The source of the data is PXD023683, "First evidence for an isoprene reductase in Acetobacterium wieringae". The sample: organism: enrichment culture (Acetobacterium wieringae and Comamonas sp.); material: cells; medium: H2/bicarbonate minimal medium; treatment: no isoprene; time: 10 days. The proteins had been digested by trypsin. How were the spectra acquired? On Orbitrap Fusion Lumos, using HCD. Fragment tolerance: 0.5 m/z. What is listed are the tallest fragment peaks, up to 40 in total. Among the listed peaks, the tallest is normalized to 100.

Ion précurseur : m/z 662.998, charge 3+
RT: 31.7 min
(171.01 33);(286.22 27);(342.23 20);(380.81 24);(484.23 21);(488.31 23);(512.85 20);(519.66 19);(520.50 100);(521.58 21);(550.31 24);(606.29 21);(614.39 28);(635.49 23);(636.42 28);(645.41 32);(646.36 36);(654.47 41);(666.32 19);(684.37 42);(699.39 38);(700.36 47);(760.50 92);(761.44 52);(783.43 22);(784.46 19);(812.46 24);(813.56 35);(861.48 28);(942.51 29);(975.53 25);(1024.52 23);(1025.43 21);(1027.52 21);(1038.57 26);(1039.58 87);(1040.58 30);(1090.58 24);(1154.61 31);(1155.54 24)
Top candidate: SPAEVEAVQNTTPLSGMQK 90%
PTMs: none | Molecular formula: C83H139N23O31S | Matched intensity: 30% | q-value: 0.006 | Measured neutral mass: 1985.972 Da
Matched peaks: 380.81: y(7)^2+ | 484.23: b(5) | 550.31: y(5) | 614.39: b(12)^2+ | 646.36: y(6)-NH3 | 666.32: b(7)-H2O | 684.37: b(7) | 760.50: y(7) | 761.44: y(7) isotope | 783.43: b(8) | 861.48: y(8)